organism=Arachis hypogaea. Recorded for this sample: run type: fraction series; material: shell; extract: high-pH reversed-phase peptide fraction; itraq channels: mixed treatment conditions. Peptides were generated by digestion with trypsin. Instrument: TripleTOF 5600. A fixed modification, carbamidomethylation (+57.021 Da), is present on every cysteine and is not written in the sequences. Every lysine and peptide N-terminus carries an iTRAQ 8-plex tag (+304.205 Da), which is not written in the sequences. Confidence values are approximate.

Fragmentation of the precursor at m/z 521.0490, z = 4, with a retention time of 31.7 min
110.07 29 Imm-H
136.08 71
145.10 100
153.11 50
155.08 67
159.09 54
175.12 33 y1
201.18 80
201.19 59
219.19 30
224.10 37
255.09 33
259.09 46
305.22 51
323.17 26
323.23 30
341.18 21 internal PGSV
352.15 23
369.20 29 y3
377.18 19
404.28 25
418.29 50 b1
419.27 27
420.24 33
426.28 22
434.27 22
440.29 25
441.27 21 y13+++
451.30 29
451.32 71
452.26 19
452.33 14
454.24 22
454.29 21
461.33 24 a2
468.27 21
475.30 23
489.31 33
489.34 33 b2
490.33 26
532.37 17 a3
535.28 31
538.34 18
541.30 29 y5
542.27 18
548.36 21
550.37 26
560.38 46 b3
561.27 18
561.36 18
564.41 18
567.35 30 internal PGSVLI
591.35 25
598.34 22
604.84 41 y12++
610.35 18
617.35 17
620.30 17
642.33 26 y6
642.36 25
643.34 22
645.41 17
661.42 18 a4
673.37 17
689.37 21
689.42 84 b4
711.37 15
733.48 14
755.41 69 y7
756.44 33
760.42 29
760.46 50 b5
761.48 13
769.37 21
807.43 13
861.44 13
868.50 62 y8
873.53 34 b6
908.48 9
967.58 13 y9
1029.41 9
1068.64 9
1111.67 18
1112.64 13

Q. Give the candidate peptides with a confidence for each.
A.
  IAAEAIPGSVLITTAHGR (0.99)

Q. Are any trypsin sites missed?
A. No missed cleavages.